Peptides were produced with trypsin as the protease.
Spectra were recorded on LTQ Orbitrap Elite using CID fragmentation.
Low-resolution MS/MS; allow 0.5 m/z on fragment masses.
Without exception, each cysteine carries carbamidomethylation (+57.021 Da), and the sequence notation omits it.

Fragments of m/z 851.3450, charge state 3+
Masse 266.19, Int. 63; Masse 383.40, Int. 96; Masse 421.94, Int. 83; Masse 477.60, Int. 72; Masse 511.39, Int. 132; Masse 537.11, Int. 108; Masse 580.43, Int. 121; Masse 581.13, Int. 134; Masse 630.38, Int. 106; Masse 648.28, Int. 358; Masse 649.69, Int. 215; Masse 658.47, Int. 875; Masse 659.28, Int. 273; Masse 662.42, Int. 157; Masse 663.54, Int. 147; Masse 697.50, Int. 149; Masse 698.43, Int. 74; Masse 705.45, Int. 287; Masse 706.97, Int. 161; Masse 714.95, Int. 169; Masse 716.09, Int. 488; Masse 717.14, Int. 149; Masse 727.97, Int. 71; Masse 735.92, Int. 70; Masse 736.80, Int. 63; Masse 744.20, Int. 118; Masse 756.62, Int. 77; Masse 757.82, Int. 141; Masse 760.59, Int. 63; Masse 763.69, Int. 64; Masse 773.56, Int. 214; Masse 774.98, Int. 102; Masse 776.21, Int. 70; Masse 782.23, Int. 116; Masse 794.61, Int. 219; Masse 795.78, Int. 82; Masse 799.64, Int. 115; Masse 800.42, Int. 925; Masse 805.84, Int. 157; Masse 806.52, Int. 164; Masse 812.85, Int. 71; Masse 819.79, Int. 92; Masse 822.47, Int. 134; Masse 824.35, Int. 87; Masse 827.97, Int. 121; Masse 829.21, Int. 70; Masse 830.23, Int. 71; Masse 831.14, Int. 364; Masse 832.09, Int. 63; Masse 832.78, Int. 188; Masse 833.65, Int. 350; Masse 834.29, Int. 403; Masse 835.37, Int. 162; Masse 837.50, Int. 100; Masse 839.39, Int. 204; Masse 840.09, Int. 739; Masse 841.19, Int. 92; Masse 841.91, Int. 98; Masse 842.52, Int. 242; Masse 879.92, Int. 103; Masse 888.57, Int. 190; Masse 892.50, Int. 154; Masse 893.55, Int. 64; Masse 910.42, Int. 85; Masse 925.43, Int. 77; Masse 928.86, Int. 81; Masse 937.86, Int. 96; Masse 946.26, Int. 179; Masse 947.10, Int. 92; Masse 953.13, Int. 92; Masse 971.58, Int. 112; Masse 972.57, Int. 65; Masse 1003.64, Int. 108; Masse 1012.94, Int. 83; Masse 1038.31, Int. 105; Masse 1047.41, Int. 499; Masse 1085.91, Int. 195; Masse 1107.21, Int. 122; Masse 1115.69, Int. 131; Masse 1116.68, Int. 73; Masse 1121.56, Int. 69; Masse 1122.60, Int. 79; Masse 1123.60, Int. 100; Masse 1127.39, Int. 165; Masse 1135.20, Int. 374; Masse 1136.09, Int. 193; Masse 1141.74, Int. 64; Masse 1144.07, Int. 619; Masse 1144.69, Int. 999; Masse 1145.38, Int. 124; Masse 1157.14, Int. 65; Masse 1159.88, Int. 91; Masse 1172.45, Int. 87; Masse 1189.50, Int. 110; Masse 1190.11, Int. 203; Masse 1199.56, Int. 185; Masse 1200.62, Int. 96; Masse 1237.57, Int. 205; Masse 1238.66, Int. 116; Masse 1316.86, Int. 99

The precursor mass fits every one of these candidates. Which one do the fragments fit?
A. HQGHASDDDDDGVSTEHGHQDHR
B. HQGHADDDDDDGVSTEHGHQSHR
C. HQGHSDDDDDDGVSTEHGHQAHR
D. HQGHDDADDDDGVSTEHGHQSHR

The answer is C, HQGHSDDDDDDGVSTEHGHQAHR. Count of matched b and y ions: 9 for A, 6 for B, 28 for C and 6 for D.

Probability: 0.99
Assigned peaks:
y3: 383.40
y4: 511.39
y5: 648.28
y6: 705.45
y7: 842.52
y7++: 421.94
y8: 971.58
y12++: 658.47
y13++: 716.09
y14++: 773.56
y15++: 831.14
y16++: 888.57
y17++: 946.26
y18++: 1003.64
y19++: 1047.41
y20++: 1115.69
y21++: 1144.07
b2: 266.19
b6: 662.42
b8: 892.50
b10: 1122.60
b11: 1237.57
b13++: 697.50
b18++: 953.13
b22++: 1189.50
y10-H2O: 1141.74
y21-H2O++: 1135.20
b8 iso1: 893.55
y8 iso1: 972.57
b11 iso1: 1238.66